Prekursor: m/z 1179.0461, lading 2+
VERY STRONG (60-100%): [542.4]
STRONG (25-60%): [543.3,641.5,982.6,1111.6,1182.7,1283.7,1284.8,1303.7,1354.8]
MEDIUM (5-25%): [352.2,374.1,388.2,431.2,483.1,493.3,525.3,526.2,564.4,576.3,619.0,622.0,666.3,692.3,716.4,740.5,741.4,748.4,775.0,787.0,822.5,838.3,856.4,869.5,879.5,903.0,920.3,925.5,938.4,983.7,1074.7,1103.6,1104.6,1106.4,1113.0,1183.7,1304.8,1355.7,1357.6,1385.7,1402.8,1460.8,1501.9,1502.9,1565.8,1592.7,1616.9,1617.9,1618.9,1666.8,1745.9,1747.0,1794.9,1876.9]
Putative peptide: YGMMEEDFATAELEVVPAGAAR - 0.99
PTMs: none
Chemical formula: C102H157N25O35S2
Precursor mass error: +2.6 ppm
Explained intensity: 55%
Bonds covered: 14 of 21
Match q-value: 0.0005
Order not fixed by the main ion series: Y1-M3, P17-R22
Marked peaks:
y6: 542.4
y7: 641.5
y8: 740.5
y9: 869.5
y10: 982.6
y11: 1111.6
y12: 1182.7
y13: 1283.7
y14: 1354.8
y15: 1501.9
y16: 1616.9
y17: 1745.9
b3: 352.2
b4: 483.1
b7: 856.4
y6-NH3: 525.3
b7-H2O: 838.3
b12-H2O: 1357.6
y6 13C: 543.3
y10 13C: 983.7
y12 13C: 1183.7
y13 13C: 1284.8
y14 13C: 1355.7
y15 13C: 1502.9
y16 13C: 1617.9
y17 13C: 1747.0

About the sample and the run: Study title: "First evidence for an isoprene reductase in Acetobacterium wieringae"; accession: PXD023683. Recorded for this sample: organism: enrichment culture (Acetobacterium wieringae and Comamonas sp.); material: cells; medium: H2/bicarbonate minimal medium; treatment: no isoprene; time: 10 days. The protein sample was treated with trypsin for digestion. Acquisition: HCD on Orbitrap Fusion Lumos. Fragments were measured at unit resolution, so match them within 0.5 m/z.